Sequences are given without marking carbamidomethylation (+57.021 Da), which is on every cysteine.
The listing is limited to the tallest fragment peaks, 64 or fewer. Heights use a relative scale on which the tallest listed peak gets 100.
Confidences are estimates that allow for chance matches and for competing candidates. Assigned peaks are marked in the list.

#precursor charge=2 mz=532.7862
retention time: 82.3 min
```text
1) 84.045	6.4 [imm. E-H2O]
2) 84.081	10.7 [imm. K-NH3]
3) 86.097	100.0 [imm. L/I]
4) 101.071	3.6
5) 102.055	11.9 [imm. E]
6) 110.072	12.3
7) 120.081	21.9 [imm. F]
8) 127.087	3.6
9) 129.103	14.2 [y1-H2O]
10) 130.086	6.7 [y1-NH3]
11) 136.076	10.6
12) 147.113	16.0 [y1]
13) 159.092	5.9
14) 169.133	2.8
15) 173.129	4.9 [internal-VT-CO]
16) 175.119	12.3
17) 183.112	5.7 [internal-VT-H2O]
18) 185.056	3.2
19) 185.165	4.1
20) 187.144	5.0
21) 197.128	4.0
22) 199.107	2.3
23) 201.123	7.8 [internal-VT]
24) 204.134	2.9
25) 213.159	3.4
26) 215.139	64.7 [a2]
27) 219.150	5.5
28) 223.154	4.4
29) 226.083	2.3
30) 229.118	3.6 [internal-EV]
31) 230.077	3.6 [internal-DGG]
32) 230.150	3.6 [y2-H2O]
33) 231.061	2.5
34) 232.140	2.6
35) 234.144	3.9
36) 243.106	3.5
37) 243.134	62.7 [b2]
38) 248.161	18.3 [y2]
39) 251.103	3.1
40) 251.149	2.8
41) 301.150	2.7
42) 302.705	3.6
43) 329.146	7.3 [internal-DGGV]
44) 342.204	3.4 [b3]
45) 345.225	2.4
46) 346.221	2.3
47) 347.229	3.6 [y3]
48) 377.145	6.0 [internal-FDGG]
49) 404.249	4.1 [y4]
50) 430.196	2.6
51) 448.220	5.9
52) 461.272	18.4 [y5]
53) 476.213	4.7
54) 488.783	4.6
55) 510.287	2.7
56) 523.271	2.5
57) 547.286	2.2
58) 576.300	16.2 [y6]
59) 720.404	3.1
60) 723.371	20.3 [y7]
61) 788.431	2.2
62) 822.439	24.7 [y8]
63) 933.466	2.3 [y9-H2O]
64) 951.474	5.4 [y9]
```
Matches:
- LEVFDGGVTK: 99%
Modifications: none
Chemical formula: C48H77N11O16
Intensity explained: 76%
Cleavages seen: 9 of 9
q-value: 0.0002
Protein match: CUB-like domain-containing protein (C29F3.7, O17616)
Position in protein: 307-316

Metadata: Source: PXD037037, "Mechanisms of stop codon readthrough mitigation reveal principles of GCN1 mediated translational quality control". Species listed for the study: Caenorhabditis elegans and Homo sapiens. The protein sample was treated with trypsin for digestion. Setup: Q Exactive HF, HCD.